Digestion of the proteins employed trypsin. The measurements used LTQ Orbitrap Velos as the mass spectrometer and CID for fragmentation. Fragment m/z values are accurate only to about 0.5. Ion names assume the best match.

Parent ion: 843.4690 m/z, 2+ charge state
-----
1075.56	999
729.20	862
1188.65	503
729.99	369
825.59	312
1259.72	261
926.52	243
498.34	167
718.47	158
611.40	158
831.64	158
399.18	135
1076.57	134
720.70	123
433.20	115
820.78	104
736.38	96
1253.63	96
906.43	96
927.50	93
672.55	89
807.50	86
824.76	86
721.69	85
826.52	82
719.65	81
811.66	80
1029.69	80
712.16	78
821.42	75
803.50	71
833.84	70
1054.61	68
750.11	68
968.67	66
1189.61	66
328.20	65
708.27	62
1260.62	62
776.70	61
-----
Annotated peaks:
328.20	b3
399.18	a4
433.20	y4
498.34	b5
611.40	b6
708.27	b7-H2O
718.47	y7
719.65	y7 M+1
831.64	y8
968.67	b9
1075.56	y10
1076.57	y10 M+1
1188.65	y11
1189.61	y11 M+1
1253.63	b12
1259.72	y12
1260.62	y12 M+1
Plausible peptides:
* IVDVAIN(+0.98)EITAITGQK: 0.90
Modified residues: deamidation on N7 | Calculated mass: 1684.9247 Da | Bonds covered: 7 of 15 | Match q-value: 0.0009 | Stretches of unproven order: I1-D3, N7-E8, T10-I12, T13-K16